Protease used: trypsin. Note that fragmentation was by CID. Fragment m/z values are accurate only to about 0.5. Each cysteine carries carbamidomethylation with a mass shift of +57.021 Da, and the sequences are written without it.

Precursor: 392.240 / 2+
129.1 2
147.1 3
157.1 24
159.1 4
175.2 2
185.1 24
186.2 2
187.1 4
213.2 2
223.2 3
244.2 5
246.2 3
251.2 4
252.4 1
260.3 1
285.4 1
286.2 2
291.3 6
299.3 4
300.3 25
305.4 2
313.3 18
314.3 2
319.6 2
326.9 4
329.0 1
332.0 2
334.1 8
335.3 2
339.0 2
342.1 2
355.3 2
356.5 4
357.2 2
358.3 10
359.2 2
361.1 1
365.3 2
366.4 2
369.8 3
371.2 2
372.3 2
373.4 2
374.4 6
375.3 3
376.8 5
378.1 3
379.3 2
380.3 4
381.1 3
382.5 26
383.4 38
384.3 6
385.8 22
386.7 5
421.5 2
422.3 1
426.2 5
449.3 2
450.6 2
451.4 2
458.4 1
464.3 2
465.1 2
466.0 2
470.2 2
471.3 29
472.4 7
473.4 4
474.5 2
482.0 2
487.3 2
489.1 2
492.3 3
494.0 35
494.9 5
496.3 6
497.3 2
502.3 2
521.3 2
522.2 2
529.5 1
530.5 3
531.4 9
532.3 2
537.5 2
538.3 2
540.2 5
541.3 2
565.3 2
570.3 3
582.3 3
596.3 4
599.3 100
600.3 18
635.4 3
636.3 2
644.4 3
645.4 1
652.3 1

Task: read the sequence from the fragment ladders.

The 2+ precursor ion, m/z 392.240, has neutral mass 782.465 Da.

y series, read from the C-terminus, beginning at water plus a proton (19.018):
y1 147.1: +128.1 = K/Q
y2 244.2: +97.1 = P
y3 358.3: +114.1 = N
y4 471.3: +113.0 = L/I
y5 599.3: +128.0 = K/Q
Delta mass, final y ion to intact peptide (MH+): 184.2 = a gap, perhaps A + L/I, or P + S

The b-ion series, read from the N-terminus, with a start of 1.007 (one proton):
b2 185.1: +184.1 = a gap, perhaps A + L/I, or P + S
b3 313.3: +128.2 = K/Q
b4 426.2: +112.9 = L/I
b5 540.2: +114.0 = N
Spacing between the final b ion and MH+ minus water: 225.3 = a gap, perhaps K/Q + P

From these steps alone: {184.1}(K/Q)LNP(K/Q). L is written for L/I.

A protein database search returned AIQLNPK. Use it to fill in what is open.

AI weighs 184.121, for the gap of 184.1.
Peptide mass: 782.465 Da (calculated).

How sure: 0.99
Annotated peaks:
147.1 y1
157.1 a2
185.1 b2
244.2 y2
300.3 y5++
313.3 b3
358.3 y3
359.2 y3 isotope
383.4 precursor-H2O++
426.2 b4
471.3 y4
472.4 y4 isotope
540.2 b5
541.3 b5 isotope
582.3 y5-NH3
599.3 y5
600.3 y5 isotope